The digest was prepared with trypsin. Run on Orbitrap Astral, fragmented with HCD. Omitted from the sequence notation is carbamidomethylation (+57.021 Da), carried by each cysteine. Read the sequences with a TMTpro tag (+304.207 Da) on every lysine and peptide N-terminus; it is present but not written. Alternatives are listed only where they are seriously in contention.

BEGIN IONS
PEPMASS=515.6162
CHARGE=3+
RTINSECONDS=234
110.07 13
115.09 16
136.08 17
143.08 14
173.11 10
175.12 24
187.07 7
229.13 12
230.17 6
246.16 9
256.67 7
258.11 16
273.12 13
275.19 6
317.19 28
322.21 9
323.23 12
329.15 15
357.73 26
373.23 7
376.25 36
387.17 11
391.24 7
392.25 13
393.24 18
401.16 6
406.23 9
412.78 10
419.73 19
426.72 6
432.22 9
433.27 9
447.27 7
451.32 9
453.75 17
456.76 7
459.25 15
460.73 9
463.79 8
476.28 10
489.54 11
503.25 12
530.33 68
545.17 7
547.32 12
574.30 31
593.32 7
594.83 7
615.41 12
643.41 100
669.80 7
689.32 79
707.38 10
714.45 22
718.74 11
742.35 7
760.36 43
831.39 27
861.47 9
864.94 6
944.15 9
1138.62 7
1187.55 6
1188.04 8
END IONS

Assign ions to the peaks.
175.12: y1
246.16: y2
317.19: y3
432.22: y4
503.25: y5
574.30: y6
689.32: y7
760.36: y8
831.39: y9
376.25: b1
530.33: b3
643.41: b4
714.45: b5
229.13: y2-NH3
742.35: y8-H2O
615.41: a4
115.09: int. AA-CO
143.08: int. AA
187.07: int. AD
258.11: int. AAD
329.15: int. AAAD

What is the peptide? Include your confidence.
1) APGLAAADAADAAR (99%)